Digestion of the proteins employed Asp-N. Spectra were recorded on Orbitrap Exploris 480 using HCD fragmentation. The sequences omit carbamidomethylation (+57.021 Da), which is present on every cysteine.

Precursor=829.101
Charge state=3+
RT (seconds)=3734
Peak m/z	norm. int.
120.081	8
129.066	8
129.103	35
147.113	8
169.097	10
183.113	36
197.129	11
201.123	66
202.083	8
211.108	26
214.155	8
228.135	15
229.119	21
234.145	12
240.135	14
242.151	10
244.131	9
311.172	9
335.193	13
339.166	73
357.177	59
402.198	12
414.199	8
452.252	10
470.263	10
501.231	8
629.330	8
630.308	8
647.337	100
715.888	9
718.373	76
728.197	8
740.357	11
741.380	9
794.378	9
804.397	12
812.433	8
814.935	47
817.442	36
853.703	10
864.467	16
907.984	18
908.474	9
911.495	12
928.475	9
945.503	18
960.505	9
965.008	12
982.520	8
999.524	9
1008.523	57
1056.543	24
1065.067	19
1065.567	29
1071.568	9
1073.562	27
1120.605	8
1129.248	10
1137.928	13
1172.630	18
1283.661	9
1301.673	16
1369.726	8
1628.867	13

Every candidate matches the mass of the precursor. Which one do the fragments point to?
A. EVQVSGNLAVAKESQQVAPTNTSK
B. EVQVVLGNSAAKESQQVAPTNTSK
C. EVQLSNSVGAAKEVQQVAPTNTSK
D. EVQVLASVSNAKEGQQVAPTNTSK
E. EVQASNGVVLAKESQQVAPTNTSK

(C)
Matching the b and y ions to the spectrum gives 11 for A, 11 for B, 21 for C, 12 for D and 11 for E.

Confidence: secure, 99%
Identified fragments: y6 = 647.337 | y7 = 718.373 | b3-H2O = 339.166 | a2 = 201.123 | b3 = 357.177 | y20^2 = 1008.523 | y16^2 = 814.935 | y8 = 817.442 | y1-H2O = 129.103 | y21^2 isotope = 1065.567 | y10 = 1073.562 | b2-H2O = 211.108 | b11 = 1056.543 | b2 = 229.119 | y21^2 = 1065.067 | y11 = 1172.630 | y9 = 945.503 | y18^2 = 907.984 | y12 = 1301.673 | y17^2 = 864.467 | VQ internal = 228.135 | y3 = 335.193 | y16 = 1628.867 | y19^2 = 965.008 | LSNS internal = 402.198 | y2 = 234.145 | b7-H2O = 740.357 | b4-H2O = 452.252 | QL internal = 242.151 | AP internal = 169.097 | b4 = 470.263 | y20-H2O^2 = 999.524 | y9-NH3 = 928.475 | y12-H2O = 1283.661 | SVG internal = 244.131 | QL-CO internal = 214.155 | PTNTS internal = 501.231 | y6-H2O = 629.330 | y1 = 147.113 | PTNT internal = 414.199 | y6-NH3 = 630.308 | SN internal = 202.083 | GA internal = 129.066